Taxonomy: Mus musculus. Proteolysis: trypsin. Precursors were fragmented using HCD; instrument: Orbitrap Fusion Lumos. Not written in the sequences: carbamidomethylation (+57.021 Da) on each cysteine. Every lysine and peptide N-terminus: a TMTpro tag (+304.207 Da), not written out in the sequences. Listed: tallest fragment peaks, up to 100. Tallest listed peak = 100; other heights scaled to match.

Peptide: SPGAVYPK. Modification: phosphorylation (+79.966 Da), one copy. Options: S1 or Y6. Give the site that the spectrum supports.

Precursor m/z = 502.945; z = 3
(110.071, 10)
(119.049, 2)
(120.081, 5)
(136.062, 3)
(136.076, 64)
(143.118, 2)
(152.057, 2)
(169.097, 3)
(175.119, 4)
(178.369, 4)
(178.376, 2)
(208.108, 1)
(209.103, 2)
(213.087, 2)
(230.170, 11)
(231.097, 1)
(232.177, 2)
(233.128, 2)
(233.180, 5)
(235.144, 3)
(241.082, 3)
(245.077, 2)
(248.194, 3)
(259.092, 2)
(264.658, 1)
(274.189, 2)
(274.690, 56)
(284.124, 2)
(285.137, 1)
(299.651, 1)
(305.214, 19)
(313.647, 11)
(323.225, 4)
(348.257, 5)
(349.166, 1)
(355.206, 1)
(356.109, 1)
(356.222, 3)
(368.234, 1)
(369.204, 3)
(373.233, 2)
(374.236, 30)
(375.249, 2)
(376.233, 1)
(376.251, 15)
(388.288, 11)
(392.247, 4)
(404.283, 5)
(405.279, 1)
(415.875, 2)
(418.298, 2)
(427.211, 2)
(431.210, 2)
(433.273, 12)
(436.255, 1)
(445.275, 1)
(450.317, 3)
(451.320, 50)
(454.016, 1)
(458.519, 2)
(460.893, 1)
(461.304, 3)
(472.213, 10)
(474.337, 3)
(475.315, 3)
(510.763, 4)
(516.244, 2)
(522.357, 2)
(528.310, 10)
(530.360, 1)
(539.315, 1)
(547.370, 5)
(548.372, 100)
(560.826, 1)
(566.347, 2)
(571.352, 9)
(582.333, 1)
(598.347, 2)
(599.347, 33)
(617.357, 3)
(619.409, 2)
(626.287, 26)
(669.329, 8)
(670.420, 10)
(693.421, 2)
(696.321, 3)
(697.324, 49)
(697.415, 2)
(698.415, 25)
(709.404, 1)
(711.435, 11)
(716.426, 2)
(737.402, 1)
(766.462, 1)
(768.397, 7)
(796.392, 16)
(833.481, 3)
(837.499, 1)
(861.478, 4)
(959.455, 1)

So it is S1: S[+79.9663]PGAVYPK. Placement on S1 fits b3 at 626.287, b4 at 697.324 and b5 at 796.392; placement on Y6 does not.

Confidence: 0.99
Matched peaks:
451.32  y1
548.37  y2
274.69  y2^2+
711.44  y3
356.22  y3^2+
472.21  b1
626.29  b3
697.32  b4
796.39  b5
959.46  b6
530.36  y2-H2O
693.42  y3-H2O
528.31  b3-H3PO4
599.35  b4-H3PO4
698.42  b5-H3PO4
861.48  b6-H3PO4
669.33  a4
768.40  a5
136.08  Y immonium
305.21  whole tag